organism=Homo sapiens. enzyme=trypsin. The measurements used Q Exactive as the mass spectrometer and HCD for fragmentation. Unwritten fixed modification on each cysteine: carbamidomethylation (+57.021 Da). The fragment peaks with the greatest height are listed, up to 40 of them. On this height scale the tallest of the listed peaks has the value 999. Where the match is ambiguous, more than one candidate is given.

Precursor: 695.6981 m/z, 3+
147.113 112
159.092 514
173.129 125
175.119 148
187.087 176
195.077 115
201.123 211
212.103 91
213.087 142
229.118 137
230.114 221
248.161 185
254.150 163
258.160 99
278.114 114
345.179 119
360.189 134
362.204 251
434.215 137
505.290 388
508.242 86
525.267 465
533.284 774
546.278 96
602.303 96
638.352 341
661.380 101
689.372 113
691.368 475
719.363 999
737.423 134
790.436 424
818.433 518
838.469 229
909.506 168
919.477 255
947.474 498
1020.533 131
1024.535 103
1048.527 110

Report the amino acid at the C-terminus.
Residue: lysine (K).

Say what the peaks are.
147.113: y1; 248.161: y2; 362.204: y3; 525.267: y4; 638.352: y5; 737.423: y6; 838.469: y7; 909.506: y8; 434.215: b4; 533.284: b5; 719.363: b6; 360.189: b6 2+; 818.433: b7; 947.474: b8; 1048.527: b9; 345.179: y3-NH3; 508.242: y4-NH3; 1020.533: y9-NH3; 505.290: a5; 691.368: a6; 790.436: a7; 919.477: a8; 173.129: internal-TV-CO; 201.123: internal-TV; 212.103: internal-TQ-H2O; 229.118: internal-VE; 230.114: internal-TQ; 278.114: internal-YN; 159.092: imm(W)

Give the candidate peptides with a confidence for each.
RGGYVWVETQATVIYNTK
Posterior probability: 99%

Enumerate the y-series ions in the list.
y1, y2, y3, y4, y5, y6, y7 and y8.

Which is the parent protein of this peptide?
Hypoxia-inducible factor 1-alpha (HIF1A, Q16665), residues 311 to 328.

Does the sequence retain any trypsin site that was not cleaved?
1, on the C-terminal side of R1.

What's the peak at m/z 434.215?
For m/z 434.215, the assignment is b4: the first 4 residues (RGGY), charge 1+.